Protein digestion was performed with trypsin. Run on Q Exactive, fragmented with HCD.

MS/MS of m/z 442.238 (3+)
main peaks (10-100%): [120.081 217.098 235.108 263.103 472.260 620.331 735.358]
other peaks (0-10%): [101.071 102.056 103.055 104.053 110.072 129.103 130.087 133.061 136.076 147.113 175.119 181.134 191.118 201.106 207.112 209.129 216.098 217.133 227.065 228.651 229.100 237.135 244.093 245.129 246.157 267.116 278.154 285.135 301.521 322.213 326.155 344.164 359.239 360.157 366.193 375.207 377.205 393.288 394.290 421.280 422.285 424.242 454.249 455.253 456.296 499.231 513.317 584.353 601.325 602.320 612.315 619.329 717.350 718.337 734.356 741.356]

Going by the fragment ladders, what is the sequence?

The precursor ion (m/z 442.238, charge 3+) has a neutral mass of 1323.692 Da.

y-ion series, C-terminus onward, starting at 19.018 (water plus a proton):
y1 175.119: +156.101 = R
y2 246.157: +71.038 = A
y3 359.239: +113.082 = L/I
y4 456.296: +97.057 = P
y5 513.317: +57.021 = G
y6 584.353: +71.036 = A
MH+ minus the last y ion: 740.35 = an unread stretch

The b ions, taken from the N-terminus, build up from a proton (1.007):
b2 237.135: +236.128 = a gap (could be H + V, in either order)
b4 499.231: +262.096 = a gap (could be D + F, or M + M, in either order)
b5 612.315: +113.084 = L/I
b6 741.356: +129.041 = E

These singly charged ions give only part of the sequence: <gap 236.128><gap 262.096>LEAGPLAR. Read L as L or I.

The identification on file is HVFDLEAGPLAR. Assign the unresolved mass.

HV accounts for the 236.128 gap (calc. 236.127).
FD accounts for the 262.096 gap (calc. 262.095).
Whole peptide: calculated 1323.694 Da, measured 1323.692.

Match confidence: confident
Peak assignments: 102.06 [imm(E)], 110.07 [imm(H)], 120.08 [imm(F)], 175.12 [y1], 228.65 [y4^2+], 237.14 [b2], 246.16 [y2], 359.24 [y3], 366.19 [b3-H2O], 456.30 [y4], 499.23 [b4], 513.32 [y5], 584.35 [y6], 612.32 [b5], 741.36 [b6]